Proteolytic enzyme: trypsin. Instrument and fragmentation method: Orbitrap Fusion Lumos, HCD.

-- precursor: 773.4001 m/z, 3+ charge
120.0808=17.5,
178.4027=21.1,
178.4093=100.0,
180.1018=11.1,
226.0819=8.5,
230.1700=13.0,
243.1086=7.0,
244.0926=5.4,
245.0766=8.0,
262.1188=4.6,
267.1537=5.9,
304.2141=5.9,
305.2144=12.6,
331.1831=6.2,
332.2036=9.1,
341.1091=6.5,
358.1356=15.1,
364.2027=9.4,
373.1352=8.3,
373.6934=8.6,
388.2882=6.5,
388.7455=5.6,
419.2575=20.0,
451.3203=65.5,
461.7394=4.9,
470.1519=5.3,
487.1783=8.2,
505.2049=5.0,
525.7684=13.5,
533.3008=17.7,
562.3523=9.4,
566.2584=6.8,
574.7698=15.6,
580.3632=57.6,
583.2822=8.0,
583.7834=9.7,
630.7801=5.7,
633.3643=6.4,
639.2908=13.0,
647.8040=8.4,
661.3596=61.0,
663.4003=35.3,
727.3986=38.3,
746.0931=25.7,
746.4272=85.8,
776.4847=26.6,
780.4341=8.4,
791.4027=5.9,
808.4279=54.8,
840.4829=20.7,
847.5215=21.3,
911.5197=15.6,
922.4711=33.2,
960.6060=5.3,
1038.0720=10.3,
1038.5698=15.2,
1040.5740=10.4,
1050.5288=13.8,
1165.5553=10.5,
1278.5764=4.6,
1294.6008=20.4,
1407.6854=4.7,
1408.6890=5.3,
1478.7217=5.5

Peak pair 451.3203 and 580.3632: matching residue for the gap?
Difference 129.0429, in line with glutamate (E) (residue mass 129.0426).

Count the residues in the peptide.
A total of 14 residues.

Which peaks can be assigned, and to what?
120.0808: imm F
243.1086: int NQ
244.0926: int QD
245.0766: int DE
262.1188: int FN
305.2144: tag ion
332.2036: y3-64^2
358.1356: int NQD
364.2027: y3^2
373.1352: int QDE
419.2575: b1
451.3203: y1
487.1783: int NQDE
505.2049: int FNQD
533.3008: b2
562.3523: y2-18
580.3632: y2
633.3643: a3
661.3596: b3
663.4003: y3-64
727.3986: y3
776.4847: y4-64
780.4341: a4
791.4027: b4-17
808.4279: b4
840.4829: y4
847.5215: y5-64
911.5197: y5
922.4711: b5
960.6060: y6-64
1050.5288: b6
1165.5553: b7
1294.6008: b8
1407.6854: b9
1408.6890: b9 iso1
1478.7217: b10

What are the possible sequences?
(+304.21)-NNQFNQDELALM(+15.99)EK(+304.21) (confidence 0.99)

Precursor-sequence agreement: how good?
The deviation from the calculated m/z of 773.4029 is -3.7 ppm.

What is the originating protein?
Tumor necrosis factor alpha-induced protein 8 (TNFAIP8, O95379), residues 88 to 101.

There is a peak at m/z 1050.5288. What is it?
It is b6 at m/z 1050.5288: the first 6 residues (NNQFNQ), charge 1+.

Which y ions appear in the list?
y1, y2, y3, y4 and y5.